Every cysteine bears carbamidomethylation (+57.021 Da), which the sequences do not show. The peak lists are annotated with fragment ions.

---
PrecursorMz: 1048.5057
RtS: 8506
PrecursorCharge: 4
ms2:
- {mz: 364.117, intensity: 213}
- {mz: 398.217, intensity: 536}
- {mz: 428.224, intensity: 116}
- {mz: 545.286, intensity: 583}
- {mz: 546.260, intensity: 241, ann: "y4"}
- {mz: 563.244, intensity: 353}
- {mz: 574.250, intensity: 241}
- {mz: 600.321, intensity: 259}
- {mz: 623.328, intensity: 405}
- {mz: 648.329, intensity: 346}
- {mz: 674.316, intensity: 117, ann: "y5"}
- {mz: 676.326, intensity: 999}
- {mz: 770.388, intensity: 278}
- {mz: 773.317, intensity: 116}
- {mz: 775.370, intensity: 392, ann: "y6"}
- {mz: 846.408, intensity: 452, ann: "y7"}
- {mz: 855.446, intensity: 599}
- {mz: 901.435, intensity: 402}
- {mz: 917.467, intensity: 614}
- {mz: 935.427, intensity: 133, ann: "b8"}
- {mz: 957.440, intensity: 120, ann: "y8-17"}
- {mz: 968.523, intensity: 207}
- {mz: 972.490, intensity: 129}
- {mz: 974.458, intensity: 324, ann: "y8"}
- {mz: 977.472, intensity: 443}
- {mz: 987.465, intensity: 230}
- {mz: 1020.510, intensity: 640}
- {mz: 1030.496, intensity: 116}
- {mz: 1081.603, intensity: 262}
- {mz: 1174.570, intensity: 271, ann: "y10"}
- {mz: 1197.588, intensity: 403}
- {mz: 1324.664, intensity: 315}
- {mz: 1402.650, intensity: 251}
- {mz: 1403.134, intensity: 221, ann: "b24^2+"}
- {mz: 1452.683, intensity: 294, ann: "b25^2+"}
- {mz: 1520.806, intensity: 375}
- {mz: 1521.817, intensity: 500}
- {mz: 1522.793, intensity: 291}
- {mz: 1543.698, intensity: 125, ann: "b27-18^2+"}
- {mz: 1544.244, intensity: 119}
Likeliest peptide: LN[Deamidated]LFTTDEEEEHAALSRPEELSYEVISIQATQDQQR, 0.75
Observed mass: 4189.994 Da

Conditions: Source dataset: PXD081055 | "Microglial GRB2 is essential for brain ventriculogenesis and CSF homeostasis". Species sampled: Mus musculus. Sample details: material: whole brain; genotype: wild type (Grb2 fl/fl control). Proteins were proteolysed with trypsin. Instrument: Q Exactive Plus; fragmentation: HCD.